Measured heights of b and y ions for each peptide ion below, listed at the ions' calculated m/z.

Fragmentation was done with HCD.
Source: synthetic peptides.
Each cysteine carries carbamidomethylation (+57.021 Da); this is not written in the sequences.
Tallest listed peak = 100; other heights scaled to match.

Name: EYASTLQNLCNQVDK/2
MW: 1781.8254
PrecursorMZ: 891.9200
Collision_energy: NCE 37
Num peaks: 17
147.1128 31 y1
262.1397 78 y2
293.1132 99 b2
361.2082 37 y3
364.1503 32 b3
451.1823 4 b4
489.2667 28 y4
603.3097 62 y5
665.3141 4 b6
763.3403 100 y6
876.4244 46 y7
990.4673 69 y8
1118.5259 35 y9
1231.6100 23 y10
1332.6576 12 y11
1419.6897 12 y12
1490.7268 5 y13

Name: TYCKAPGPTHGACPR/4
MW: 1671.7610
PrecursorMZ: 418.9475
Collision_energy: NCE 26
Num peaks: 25
175.1190 4 y1
265.1183 6 b2
272.1717 3 y2
277.1256 1 b4++
299.1450 3 y8+++
312.6441 3 b5++
349.1636 16 y6++
350.5030 20 y10+++
416.8804 3 y12+++
425.1489 3 b3
432.2024 4 y3
448.2138 14 y8++
470.2239 65 y13+++
476.7245 30 y9++
503.2395 5 y4
524.5784 31 y14+++
525.2509 100 y10++
560.2609 24 y5
560.7695 26 y11++
624.2810 4 b5
624.8170 10 y12++
697.3198 8 y6
798.3676 2 y7
895.4203 1 y8
952.4418 3 y9

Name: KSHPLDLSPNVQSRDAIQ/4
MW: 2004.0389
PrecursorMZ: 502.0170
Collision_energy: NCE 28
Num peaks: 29
147.0764 100 y1
216.1343 2 b2
260.1605 6 y2
339.6821 4 b6++
353.1932 11 b3
363.8611 3 b10+++
396.2242 6 b7++
396.8839 2 b11+++
409.2118 3 y7++
439.7402 38 b8++
458.7460 2 y8++
488.2665 11 b9++
545.2880 51 b10++
558.9568 15 b15+++
563.3300 3 b5
564.2938 2 y10++
582.6358 26 b16+++
594.8222 15 b11++
602.3256 3 y5
620.3305 1 b17+++
678.3569 4 b6
689.3577 30 y6
791.4410 6 b7
817.4163 19 y7
837.9315 8 b15++
873.4501 100 b16++
878.4730 23 b8
916.4847 3 y8
1089.5687 2 b10

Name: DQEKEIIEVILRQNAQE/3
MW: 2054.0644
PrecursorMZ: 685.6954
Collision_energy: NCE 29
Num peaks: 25
148.0604 100 y1
244.0928 21 b2
276.1190 23 y2
347.1561 6 y3
372.1821 13 b6++
373.1354 11 b3
428.7242 6 b7++
493.2455 36 b8++
542.7797 23 b9++
599.3217 11 b10++
630.2729 15 b5
733.9143 30 b12++
743.3570 43 b6
745.3588 28 y6
797.9436 23 b13++
854.9650 38 b14++
856.4411 26 b7
858.4428 40 y7
890.4836 47 b15++
954.5129 28 b16++
971.5269 21 y8
985.4836 47 b8
1070.5953 6 y9
1084.5521 30 b9
1197.6361 4 b10

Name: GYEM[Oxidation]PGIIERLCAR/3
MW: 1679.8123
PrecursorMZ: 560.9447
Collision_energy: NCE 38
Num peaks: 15
175.1190 8 y1
221.0921 17 b2
246.1561 1 y2
338.1896 5 y5++
350.1347 7 b3
402.7109 2 y6++
406.1867 2 y3
459.2529 5 y7++
515.7949 3 y8++
519.2708 5 y4
544.3057 11 y9++
592.8320 100 y10++
666.3497 6 y11++
675.3719 1 y5
730.8710 4 y12++

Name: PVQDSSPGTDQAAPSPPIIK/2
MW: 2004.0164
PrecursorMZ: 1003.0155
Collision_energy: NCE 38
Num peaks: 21
147.1128 8 y1
197.1284 22 b2
260.1969 10 y2
325.1870 19 b3
373.2809 1 y3
440.2140 21 b4
470.3337 16 y4
527.2460 5 b5
567.3865 100 y5
614.2780 6 b6
654.4185 8 y6
696.3801 2 y14++
751.4713 37 y7
822.5084 15 y8
893.5455 7 y9
984.4269 1 b10
1021.6041 2 y10
1136.6310 2 y11
1254.5597 2 b13
1294.7002 2 y13
1391.7529 14 y14

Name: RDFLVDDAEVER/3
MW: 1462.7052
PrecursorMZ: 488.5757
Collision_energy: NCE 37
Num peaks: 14
175.1190 28 y1
272.1353 17 b2
304.1616 12 y2
403.2299 33 y3
419.2037 35 b3
532.2878 100 b4
603.3097 23 y5
631.3562 14 b5
718.3366 18 y6
746.3832 11 b6
833.3635 25 y7
861.4101 23 b7
932.4472 5 b8
1061.4899 1 b9

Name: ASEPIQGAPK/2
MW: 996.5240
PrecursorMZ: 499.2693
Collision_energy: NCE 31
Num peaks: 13
147.1128 2 y1
159.0764 13 b2
244.1656 21 y2
288.1190 2 b3
307.1870 2 y6++
315.2027 3 y3
355.7134 61 y7++
372.2242 20 y4
500.2827 20 y5
613.3668 11 y6
710.4196 100 y7
839.4622 10 y8
926.4942 3 y9

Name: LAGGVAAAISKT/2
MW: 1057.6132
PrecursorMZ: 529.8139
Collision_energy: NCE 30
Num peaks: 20
120.0655 31 y1
185.1284 63 b2
242.1499 11 b3
248.1605 9 y2
299.1714 15 b4
335.1925 24 y3
398.2398 15 b5
448.2766 14 y4
469.2769 5 b6
470.2847 4 b11++
519.3137 15 y5
540.3140 17 b7
590.3508 24 y6
611.3511 12 b8
661.3879 54 y7
724.4352 3 b9
760.4564 10 y8
817.4778 10 y9
874.4993 100 y10
945.5364 41 y11